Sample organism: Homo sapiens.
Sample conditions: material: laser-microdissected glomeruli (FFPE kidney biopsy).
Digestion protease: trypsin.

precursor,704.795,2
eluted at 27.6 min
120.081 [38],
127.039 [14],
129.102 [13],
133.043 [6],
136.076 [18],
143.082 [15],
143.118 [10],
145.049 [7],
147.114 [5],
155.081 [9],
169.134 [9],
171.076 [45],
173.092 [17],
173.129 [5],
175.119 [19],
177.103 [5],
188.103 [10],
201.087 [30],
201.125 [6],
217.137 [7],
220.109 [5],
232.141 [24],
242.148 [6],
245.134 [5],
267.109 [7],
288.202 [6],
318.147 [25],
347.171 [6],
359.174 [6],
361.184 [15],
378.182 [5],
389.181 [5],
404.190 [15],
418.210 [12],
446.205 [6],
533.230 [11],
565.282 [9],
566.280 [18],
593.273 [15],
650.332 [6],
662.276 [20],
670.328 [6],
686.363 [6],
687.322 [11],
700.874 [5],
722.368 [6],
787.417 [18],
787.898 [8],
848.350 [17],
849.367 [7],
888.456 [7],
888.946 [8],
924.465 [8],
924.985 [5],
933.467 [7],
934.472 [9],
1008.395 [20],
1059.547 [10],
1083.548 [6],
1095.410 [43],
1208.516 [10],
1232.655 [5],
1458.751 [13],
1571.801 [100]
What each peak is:
- y9, 1095.410
- b2, 201.087
- y2, 232.141
- y6, 662.276
- y8, 1008.395
- y1, 175.119
- y7, 848.350
- a2, 173.092
- y4, 404.190
- y5, 533.230
- y10, 1208.516
- immonium C(cam), 133.043
- y3, 347.171
Candidate: AELSC(cam)WEEGN(deam)GR
ID confidence: 0.98
Alternative assignments: -
Modified residues: carbamidomethylation on C5 and deamidation on N10 | Cleavages seen: 10 of 11 | From protein: Gap junction alpha-5 protein (GJA5, P36382) | Protein positions: 131-142 | Organism: Homo sapiens | Residues whose order the peaks leave open: A1-E2